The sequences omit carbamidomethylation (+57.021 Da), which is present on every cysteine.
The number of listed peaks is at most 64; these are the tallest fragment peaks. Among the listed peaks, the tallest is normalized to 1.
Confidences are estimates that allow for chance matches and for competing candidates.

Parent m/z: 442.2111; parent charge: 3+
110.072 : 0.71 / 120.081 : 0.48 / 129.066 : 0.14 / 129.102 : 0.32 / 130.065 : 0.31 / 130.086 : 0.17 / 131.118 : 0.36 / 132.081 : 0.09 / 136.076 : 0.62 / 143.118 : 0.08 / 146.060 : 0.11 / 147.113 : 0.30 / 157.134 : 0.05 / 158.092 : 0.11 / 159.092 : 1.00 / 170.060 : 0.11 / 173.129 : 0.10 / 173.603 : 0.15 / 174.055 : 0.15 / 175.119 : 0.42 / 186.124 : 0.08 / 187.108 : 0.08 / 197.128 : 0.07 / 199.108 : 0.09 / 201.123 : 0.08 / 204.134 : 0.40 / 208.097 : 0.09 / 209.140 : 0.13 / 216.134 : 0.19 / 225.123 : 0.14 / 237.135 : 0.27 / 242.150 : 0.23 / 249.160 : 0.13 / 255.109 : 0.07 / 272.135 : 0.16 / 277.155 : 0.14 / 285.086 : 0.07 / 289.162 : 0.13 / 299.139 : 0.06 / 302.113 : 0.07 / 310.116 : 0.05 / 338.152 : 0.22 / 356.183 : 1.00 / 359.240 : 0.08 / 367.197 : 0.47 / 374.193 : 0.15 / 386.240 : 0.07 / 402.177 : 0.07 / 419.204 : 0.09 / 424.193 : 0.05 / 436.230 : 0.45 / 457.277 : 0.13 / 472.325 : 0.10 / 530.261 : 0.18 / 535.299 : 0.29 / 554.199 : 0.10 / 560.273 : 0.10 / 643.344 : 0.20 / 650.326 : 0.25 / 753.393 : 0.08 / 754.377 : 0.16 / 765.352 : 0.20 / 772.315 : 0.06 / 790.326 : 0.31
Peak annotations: 175.119 = y1 +R | 289.162 = y2 +N | 436.230 = y3 +F | 535.299 = y4 +V | 650.326 = y5 +D | 765.352 = y6 +D | 237.135 = b2 +HV | 374.193 = b3 +H | 560.273 = b4 +W | 338.152 = b5^2 +D | 790.326 = b6 +D | 158.092 = y1-NH3 | 272.135 = y2-NH3 | 419.204 = y3-NH3 | 356.183 = b3-H2O | 772.315 = b6-H2O | 209.140 = a2 | 302.113 = internal-WD | 554.199 = internal-HWDD | 110.072 = immonium H | 120.081 = immonium F | 159.092 = immonium W
First choice: HVHWDDVFNR [99%]
Molecular formula: C60H81N19O16
Calculated mass: 1323.6109 Da
Share of listed intensity explained: 50%
Bond coverage: 8 of 9
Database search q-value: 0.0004
Protein: Ribosomal protein S6 kinase (LOC118266775, A0A9R0D0P2)
Species: Spodoptera frugiperda
Neutral mass: 1323.611 Da

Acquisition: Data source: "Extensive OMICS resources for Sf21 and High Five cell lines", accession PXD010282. The study covers Spodoptera frugiperda and Trichoplusia ni. The digestion used trypsin. These are deconvoluted peaks, so an ion of higher charge, the precursor included, can appear at its 1+ m/z.